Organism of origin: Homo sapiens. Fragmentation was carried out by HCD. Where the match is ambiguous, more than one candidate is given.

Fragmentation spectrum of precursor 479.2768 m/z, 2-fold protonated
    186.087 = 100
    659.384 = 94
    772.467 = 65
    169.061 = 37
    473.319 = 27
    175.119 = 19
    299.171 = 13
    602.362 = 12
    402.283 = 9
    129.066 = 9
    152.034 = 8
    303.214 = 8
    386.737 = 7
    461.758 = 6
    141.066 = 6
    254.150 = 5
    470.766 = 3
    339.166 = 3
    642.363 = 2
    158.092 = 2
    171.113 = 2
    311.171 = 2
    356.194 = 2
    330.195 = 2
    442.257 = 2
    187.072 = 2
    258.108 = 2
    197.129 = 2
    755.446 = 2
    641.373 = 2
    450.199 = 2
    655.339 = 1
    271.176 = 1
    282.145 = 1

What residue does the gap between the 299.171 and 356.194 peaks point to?
A residue mass of 57.021, that of glycine (G), matches the observed gap of 57.023.

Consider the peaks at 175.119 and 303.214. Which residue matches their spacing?
The difference is 128.095, which corresponds to lysine (K), residue mass 128.095.

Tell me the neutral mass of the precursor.
956.539 Da, calculated as (m/z − 1.00728) × 2.

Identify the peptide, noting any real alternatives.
{"GQLGEAVKR": 0.99}

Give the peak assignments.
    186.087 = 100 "b2+"
    659.384 = 94 "y6+"
    772.467 = 65 "y7+"
    169.061 = 37 "b2-NH3+"
    473.319 = 27 "y4+"
    175.119 = 19 "y1+"
    299.171 = 13 "b3+"
    602.362 = 12 "y5+"
    402.283 = 9 "y3+"
    129.066 = 9 "unknown"
    152.034 = 8 "unknown"
    303.214 = 8 "y2+"
    386.737 = 7 "y7++"
    461.758 = 6 "unknown"
    141.066 = 6 "unknown"
    254.150 = 5 "unknown"
    470.766 = 3 "parent-NH3++"
    339.166 = 3 "b4-NH3+"
    642.363 = 2 "y6-NH3+"
    158.092 = 2 "a2+"
    171.113 = 2 "internal LG"
    311.171 = 2 "unknown"
    356.194 = 2 "b4+"
    330.195 = 2 "y6++"
    442.257 = 2 "y8-NH3++"
    187.072 = 2 "internal GE"
    258.108 = 2 "internal GEA"
    197.129 = 2 "unknown"
    755.446 = 2 "y7-NH3+"
    641.373 = 2 "y6-H2O+"
    450.199 = 2 "unknown"
    655.339 = 1 "b7+"
    271.176 = 1 "a3+"
    282.145 = 1 "b3-NH3+"

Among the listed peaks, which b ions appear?
b2, b3, b4 and b7.